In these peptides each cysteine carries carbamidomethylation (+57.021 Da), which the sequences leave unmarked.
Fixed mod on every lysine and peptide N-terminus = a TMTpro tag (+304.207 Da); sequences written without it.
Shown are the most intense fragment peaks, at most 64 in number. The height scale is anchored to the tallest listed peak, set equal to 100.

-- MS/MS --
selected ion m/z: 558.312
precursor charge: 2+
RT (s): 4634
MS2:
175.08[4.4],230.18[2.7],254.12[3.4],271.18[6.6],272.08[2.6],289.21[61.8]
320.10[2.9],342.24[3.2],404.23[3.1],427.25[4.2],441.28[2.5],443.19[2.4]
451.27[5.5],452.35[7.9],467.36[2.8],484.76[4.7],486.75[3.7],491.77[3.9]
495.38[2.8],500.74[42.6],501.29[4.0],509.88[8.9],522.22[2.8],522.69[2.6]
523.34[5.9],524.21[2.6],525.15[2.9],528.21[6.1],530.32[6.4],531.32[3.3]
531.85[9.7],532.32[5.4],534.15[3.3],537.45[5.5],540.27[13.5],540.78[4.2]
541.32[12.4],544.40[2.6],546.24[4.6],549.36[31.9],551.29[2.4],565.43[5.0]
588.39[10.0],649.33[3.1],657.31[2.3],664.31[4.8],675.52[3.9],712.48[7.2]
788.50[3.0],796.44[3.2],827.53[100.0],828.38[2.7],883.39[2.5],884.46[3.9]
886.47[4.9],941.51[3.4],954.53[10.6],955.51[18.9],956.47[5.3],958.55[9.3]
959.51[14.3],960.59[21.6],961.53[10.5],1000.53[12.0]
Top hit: FLFDGGR - almost certain
Molecular formula: C46[13C]7H79N11[15N]2O13; Backbone bonds with an ion: 6 of 6; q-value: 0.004; Protein: Putative ATP/GTP-binding protein (KY5_0870c, A0A291Q2Z8); Position in protein: 285-291; Protein's organism: Streptomyces formicae
Annotation: 175.08 (y1); 289.21 (y3); 404.23 (y4); 551.29 (y5); 664.31 (y6); 452.35 (b1); 565.43 (b2); 712.48 (b3); 827.53 (b4); 884.46 (b5); 941.51 (b6); 271.18 (y3-H2O); 537.45 (a2); 549.36 (parent-H2O^2); 828.38 (b4+i)

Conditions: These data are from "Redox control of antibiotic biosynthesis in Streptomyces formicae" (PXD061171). The biological material was derived from Streptomyces formicae. Conditions of this sample: material: whole-cell biomass; medium: SFM agar; time: 5 days growth. The proteins had been digested by trypsin. Fragmentation by CID; spectra measured on Orbitrap Eclipse. MS2 resolution: low (0.5 m/z tolerance).